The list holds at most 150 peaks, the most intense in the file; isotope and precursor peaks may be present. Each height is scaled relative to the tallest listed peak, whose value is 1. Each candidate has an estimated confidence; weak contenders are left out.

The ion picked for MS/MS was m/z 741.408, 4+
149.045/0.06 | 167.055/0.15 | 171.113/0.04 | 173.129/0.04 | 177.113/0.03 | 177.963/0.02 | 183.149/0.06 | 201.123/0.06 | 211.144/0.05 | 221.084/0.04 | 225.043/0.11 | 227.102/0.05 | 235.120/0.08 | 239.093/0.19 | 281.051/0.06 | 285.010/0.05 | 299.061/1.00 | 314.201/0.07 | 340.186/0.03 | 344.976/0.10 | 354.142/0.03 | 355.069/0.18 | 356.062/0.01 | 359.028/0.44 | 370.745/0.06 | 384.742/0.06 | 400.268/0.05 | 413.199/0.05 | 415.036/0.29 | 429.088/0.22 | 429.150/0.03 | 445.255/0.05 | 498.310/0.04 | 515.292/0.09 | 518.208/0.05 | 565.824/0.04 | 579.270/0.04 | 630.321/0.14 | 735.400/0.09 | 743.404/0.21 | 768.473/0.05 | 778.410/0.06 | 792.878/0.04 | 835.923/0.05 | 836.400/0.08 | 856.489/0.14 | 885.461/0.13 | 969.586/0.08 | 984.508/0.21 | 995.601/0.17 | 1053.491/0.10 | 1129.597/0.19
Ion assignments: [(400.268, "y3 +RPK"), (515.292, "y4 +D"), (630.321, "y5 +D"), (743.404, "y6 +I"), (856.489, "y7 +I"), (1129.597, "y9 +C(cam)L"), (778.410, "y13++"), (835.923, "y14++ +D"), (885.461, "y15++ +V"), (984.508, "y17++ +PT"), (211.144, "b2 +IP"), (768.473, "b7"), (384.742, "b7++"), (995.601, "b9 +IN"), (498.310, "b9++"), (183.149, "a2"), (340.186, "int(PEI)"), (445.255, "int(PLPH)")]
Best hit: IPLPHPLINPTVDSPEIC(cam)LIIDDRPK
Certainty: 99%
Modified residues: carbamidomethylation on C18
Monoisotopic mass: 2961.5998 Da
Backbone bonds with an ion: 12 of 25
Neutral mass: 2961.603 Da
Order taken from the database: I1-P2, L3-L7, I8-N9, P10-T11, S14-I17, C18-L19, R24-K26

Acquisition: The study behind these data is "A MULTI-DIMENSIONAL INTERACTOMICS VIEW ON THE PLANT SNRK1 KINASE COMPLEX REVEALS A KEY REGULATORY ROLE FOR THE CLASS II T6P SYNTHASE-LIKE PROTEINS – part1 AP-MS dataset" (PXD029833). This one is from Arabidopsis thaliana. The digestion used trypsin.